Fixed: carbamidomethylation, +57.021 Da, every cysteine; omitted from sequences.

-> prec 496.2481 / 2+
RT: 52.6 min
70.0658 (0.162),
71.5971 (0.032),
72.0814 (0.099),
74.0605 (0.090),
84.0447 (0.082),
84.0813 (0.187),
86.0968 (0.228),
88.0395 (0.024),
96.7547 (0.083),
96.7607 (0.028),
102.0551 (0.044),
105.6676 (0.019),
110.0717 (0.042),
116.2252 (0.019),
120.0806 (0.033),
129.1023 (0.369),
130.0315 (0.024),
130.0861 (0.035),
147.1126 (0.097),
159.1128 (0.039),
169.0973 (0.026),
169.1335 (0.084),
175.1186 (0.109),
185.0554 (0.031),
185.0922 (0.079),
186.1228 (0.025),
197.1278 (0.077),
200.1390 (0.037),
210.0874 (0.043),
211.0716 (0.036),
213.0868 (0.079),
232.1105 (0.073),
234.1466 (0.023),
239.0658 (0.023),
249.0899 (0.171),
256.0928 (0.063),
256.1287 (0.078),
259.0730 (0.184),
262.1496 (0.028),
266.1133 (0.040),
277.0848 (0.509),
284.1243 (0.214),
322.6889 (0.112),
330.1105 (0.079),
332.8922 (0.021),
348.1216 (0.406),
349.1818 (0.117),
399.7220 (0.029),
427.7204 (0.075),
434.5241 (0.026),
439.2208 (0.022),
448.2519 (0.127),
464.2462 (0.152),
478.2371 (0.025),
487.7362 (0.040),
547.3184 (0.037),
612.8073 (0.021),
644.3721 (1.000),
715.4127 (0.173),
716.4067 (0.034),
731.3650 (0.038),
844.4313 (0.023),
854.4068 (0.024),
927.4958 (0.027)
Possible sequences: {"M[+15.9949]EAPVVSSR": "99%"}
Modified residues: oxidation on M1
Matched intensity: 64%
Protein match: MAM domain-containing protein (TRIADDRAFT_64188, B3S5U0)
Location: 1392-1400
Measured neutral mass: 990.482 Da
Order not shown by the fragments: M1-E2
Annotation: 644.3721 y6 | 277.0848 b2 | 348.1216 b3 | 284.1243 b3-CH4SO | 259.0730 b2-H2O | 715.4127 y7 | 249.0899 a2 | 70.0658 imm P | 464.2462 precursor-CH4SO^2 | 448.2519 y4 | 349.1818 y3 | 322.6889 y6^2 | 175.1186 y1 | 72.0814 imm V | 169.1335 int PV-CO | 84.0447 imm E-H2O | 330.1105 b3-H2O | 213.0868 b2-CH4SO | 197.1278 int PV | 102.0551 imm E | 487.7362 precursor-NH3^2 | 547.3184 y5 | 262.1496 y2 | 169.0973 int AP

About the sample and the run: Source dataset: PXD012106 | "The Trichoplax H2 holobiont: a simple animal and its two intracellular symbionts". Sample organism: Trichoplax sp. H2. The sample: material: whole animals. The proteins were cleaved with trypsin. Recorded with HCD fragmentation (instrument: Q Exactive).